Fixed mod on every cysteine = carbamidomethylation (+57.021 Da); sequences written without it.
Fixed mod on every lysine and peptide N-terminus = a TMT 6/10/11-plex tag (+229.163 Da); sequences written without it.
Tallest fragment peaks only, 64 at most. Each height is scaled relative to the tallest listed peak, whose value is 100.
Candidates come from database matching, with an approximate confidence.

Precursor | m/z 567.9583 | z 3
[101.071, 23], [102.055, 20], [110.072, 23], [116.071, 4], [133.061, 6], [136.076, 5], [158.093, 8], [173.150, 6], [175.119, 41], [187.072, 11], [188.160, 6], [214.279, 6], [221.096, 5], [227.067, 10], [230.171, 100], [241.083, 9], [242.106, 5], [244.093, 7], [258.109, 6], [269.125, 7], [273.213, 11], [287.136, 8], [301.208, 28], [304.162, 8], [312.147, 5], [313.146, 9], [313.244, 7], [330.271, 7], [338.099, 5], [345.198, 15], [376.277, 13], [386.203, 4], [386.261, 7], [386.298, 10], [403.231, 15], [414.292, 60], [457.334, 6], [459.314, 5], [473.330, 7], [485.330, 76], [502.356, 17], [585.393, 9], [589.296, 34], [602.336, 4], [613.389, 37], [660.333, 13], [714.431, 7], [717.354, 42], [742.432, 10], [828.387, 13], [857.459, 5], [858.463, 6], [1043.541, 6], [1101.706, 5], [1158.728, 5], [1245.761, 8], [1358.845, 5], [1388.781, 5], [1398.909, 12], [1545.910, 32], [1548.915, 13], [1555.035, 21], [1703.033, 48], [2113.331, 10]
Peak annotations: 175.119 y1 +R, 304.162 y2 +E, 403.231 y3 +V, 589.296 y5 +GE, 660.333 y6 +A, 717.354 y7 +G, 301.208 b1 +A, 414.292 b2 +L, 485.330 b3 +A, 613.389 b4 +Q, 742.432 b5 +E, 857.459 b6 +D, 158.093 y1-NH3, 287.136 y2-NH3, 386.203 y3-NH3, 828.387 y8-NH3, 273.213 a1, 386.298 a2, 457.334 a3, 585.393 a4, 187.072 int(GE), 244.093 int(DQ), 258.109 int(QE), 101.071 imm. Q, 102.055 imm. E, 230.171 cleaved tag
Possible identities:
1. ALAQEDQGAGEVER | confident, 99%
Error: -0.1 ppm | Bonds covered: 12 of 13 | Species: Homo sapiens | Order taken from the database: G10-E11

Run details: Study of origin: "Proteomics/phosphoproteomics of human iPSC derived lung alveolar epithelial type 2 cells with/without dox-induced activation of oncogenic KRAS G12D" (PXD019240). Organism: Homo sapiens. The sample: strain: iPSC line with NKX2-1 GFP and SFTPC tdTomato reporters; material: iPSC-derived alveolar epithelial type 2 cells; genotype: doxycycline-inducible KRAS G12D in AAVS1; extract: whole proteome; tmt mix: doxycycline vs vehicle. Peptides were generated by digestion with trypsin. Mass spectrometer: Q Exactive HF-X. Fragment peaks have been charge-reduced to 1+ wherever their charge could be determined.